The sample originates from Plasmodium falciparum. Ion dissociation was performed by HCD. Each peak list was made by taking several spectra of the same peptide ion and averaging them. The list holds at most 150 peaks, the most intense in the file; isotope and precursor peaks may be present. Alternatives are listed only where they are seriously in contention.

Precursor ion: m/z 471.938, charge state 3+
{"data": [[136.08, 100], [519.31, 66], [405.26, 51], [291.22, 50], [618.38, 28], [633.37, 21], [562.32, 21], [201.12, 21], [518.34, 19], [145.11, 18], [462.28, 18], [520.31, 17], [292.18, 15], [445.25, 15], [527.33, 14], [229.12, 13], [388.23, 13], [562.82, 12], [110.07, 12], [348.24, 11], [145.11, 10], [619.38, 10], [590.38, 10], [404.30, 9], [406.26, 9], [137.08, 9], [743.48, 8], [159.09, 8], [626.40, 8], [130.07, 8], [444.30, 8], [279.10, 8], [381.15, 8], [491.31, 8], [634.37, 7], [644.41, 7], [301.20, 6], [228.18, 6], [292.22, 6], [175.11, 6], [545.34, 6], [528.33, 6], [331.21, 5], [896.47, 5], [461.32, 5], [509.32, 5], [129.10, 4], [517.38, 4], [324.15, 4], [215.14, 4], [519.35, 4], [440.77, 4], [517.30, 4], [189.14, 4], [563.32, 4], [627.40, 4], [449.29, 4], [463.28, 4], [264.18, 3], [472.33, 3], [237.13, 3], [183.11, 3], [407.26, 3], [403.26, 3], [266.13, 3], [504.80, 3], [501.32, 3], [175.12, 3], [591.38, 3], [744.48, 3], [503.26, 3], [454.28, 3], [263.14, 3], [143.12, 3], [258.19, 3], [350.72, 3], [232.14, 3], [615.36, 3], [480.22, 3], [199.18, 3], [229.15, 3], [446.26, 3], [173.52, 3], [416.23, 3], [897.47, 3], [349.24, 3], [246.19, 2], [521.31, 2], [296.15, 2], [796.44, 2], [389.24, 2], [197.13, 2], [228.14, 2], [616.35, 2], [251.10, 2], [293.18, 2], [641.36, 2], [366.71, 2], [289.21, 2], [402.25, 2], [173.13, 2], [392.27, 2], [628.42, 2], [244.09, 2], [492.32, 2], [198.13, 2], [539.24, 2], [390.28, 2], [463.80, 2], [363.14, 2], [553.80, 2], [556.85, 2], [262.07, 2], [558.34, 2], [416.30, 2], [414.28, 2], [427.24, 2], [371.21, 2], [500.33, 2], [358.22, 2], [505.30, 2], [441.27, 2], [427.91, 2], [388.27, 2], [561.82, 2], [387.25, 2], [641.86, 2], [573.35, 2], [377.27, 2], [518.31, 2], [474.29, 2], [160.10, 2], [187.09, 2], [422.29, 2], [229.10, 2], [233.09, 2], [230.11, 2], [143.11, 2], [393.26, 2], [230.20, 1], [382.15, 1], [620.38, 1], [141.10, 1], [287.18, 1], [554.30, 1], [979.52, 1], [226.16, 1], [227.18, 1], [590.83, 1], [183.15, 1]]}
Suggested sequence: [iTRAQ4plex]-FINVYDLNK[iTRAQ4plex]
Reliability: firm, 99%
Other possibilities: none found
Mods: an iTRAQ 4-plex tag on the N-terminus and an iTRAQ 4-plex tag on K9
Formula: C61[13C]6H104N14[15N]2O17
Theoretical neutral mass: 1412.7907 Da
Bonds covered: 7 of 8
Matched peaks: imm Y at 136.08, imm Y M+1 at 137.08, intact tag at 145.11, DL-CO internal at 201.12, IN internal at 228.14, DL internal at 229.12, YD-CO internal at 251.10, VY internal at 263.14, a1 at 264.18, YD internal at 279.10, y1 at 291.22, b1 at 292.18, y1 M+1 at 292.22, b1 M+1 at 293.18, a2 at 377.27, y2-H2O at 387.25, y2-NH3 at 388.23, y2-NH3 M+1 at 389.24, b2 at 405.26, b2 M+1 at 406.26, b2 M+2 at 407.26, a3 at 491.31, a3 M+1 at 492.32, y3-H2O at 500.33, y3-NH3 at 501.32, y3 at 518.34, b3 at 519.31, y3 M+1 at 519.35, b3 M+1 at 520.31, b3 M+2 at 521.31, y8++ at 561.82, a4 at 590.38, a4 M+1 at 591.38, y4-H2O at 615.36, y4-NH3 at 616.35, b4 at 618.38, b4 M+1 at 619.38, b4 M+2 at 620.38, y4 at 633.37, y4 M+1 at 634.37, y5 at 796.44, b6 at 896.47, b6 M+1 at 897.47